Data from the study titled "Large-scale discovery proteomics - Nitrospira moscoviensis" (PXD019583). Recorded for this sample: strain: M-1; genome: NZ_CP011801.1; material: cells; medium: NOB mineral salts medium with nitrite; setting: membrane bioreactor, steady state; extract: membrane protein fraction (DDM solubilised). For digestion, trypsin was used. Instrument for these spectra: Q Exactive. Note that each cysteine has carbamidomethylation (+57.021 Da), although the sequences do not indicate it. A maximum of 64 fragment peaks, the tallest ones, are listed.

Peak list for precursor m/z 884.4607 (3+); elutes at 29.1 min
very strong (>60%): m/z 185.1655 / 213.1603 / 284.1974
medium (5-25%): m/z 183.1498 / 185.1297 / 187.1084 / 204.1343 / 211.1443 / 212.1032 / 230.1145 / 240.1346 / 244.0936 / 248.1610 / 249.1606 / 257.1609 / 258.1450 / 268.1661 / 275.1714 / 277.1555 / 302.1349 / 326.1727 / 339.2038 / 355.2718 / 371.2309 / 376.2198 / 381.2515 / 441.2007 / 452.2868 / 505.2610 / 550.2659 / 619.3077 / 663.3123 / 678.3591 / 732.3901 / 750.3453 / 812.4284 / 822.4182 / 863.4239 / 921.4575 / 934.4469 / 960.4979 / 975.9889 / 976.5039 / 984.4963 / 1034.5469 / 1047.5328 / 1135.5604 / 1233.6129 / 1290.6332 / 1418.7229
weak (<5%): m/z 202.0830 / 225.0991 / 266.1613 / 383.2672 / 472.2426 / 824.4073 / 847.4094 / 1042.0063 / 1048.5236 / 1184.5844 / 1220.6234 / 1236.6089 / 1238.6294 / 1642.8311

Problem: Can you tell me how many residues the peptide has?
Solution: 24 amino acid residues.

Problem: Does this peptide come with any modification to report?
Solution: No.

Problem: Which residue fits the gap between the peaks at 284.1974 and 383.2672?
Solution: The gap is 99.0698, which matches valine (V), residue mass 99.0684.

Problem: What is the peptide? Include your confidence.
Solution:
1) VIAVSVDPLDSHKGWISDINETQK - confident, 99%

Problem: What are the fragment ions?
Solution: 183.1498: PL-CO internal, 185.1297: IA internal, 185.1655: a2+, 187.1084: VS internal, 211.1443: PL internal, 212.1032: TQ-H2O internal, 213.1603: b2+, 225.0991: SH internal, 230.1145: TQ internal, 244.0936: NE internal, 257.1609: y2-H2O+, 258.1450: y2-NH3+, 266.1613: HK internal, 275.1714: y2+, 284.1974: b3+, 302.1349: SVD internal, 326.1727: DPL internal, 355.2718: a4+, 371.2309: IAVS internal, 376.2198: y3+, 383.2672: b4+, 441.2007: DPLD internal, 452.2868: b5-H2O+, 505.2610: y4+, 550.2659: PLDSH internal, 619.3077: y5+, 678.3591: PLDSHK internal, 732.3901: y6+, 847.4094: y7+, 934.4469: y8+, 960.4979: b18++, 975.9889: y17-NH3++, 984.4963: y17++, 1042.0063: y18++, 1047.5328: y9+, 1184.5844: y21++, 1233.6129: y10+, 1290.6332: y11+, 1418.7229: y12+, 1642.8311: y14+

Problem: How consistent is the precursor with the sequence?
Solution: The calculated value is m/z 884.4607, and the resulting error is 0.0 ppm.

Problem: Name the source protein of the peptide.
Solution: Peroxiredoxin (bcp3, A0A0K2GCR5), residues 66 to 89.